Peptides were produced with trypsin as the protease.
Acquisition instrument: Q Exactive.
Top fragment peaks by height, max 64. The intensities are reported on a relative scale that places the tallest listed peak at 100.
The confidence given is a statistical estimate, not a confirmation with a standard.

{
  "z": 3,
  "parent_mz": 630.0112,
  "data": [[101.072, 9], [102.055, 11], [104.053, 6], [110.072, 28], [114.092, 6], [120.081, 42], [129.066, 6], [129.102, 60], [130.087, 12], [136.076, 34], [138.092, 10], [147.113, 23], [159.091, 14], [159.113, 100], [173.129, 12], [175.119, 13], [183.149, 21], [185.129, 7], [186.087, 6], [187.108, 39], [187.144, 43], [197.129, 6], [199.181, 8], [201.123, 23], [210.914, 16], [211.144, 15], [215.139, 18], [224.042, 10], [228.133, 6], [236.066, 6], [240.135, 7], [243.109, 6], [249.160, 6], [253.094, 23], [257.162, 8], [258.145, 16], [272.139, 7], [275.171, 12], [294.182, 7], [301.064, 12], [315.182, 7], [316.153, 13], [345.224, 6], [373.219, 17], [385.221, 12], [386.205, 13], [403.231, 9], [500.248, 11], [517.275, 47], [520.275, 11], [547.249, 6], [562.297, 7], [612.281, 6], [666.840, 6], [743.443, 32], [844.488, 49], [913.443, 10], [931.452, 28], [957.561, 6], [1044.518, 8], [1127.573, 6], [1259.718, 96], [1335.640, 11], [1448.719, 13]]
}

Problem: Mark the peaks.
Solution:
147.113 → y1 +K
275.171 → y2 +Q
138.092 → y2++
403.231 → y3 +Q
517.275 → y4 +N
743.443 → y6 +IL
844.488 → y7 +T
957.561 → y8 +I
187.108 → b2 +SV
316.153 → b3 +E
931.452 → b8
129.102 → y1-H2O
130.087 → y1-NH3
257.162 → y2-H2O
258.145 → y2-NH3
385.221 → y3-H2O
386.205 → y3-NH3
500.248 → y4-NH3
913.443 → b8-H2O
1127.573 → b10-H2O
159.113 → a2
185.129 → int(AI)
187.144 → int(IT-CO)
197.129 → int(IT-H2O)
215.139 → int(IT)
228.133 → int(LN)
243.109 → int(NQ)
315.182 → int(WK)
101.072 → Imm-Q
102.055 → Imm-E
159.091 → Imm-W

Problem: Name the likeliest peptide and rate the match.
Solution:
1) SVEWKETAITILNQQK, confident

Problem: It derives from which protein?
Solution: Methylthioribose-1-phosphate isomerase (mtnA, O31662), residues 10 to 25.

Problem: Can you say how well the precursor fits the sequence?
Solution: The calculated value is m/z 630.0107, and the resulting error is +0.8 ppm.